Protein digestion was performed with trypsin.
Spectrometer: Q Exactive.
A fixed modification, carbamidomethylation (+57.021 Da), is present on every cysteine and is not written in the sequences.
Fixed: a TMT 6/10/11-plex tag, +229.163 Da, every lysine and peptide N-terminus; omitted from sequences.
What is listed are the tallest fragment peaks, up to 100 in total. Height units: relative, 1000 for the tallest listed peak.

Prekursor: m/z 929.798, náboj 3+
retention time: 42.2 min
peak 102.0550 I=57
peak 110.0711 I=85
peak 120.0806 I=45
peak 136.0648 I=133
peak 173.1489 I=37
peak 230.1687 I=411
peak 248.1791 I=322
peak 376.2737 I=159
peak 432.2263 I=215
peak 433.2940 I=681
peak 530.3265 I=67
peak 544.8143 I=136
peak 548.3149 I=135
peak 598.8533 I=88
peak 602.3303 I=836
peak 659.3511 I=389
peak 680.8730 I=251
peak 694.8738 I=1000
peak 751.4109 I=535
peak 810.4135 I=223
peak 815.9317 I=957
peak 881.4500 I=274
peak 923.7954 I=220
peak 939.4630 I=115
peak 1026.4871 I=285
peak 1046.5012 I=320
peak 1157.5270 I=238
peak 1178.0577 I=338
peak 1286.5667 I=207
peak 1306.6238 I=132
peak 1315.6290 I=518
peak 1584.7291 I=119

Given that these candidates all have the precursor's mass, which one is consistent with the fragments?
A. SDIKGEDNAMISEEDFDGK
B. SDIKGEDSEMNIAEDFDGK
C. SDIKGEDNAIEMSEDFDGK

(C)

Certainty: 99%
Interpreted peaks:
102.06,E immonium
120.08,F immonium
230.17,tag ion
376.27,y1
432.23,b2
433.29,y2
544.81,b6++
548.31,y3
602.33,b7++
659.35,b8++
694.87,b9++
751.41,b10++
810.41,y5
815.93,b11++
881.45,b12++
923.80,parent-H2O+++
939.46,y6
1026.49,y7
1157.53,y8
1178.06,b17++
1286.57,y9
1584.73,y12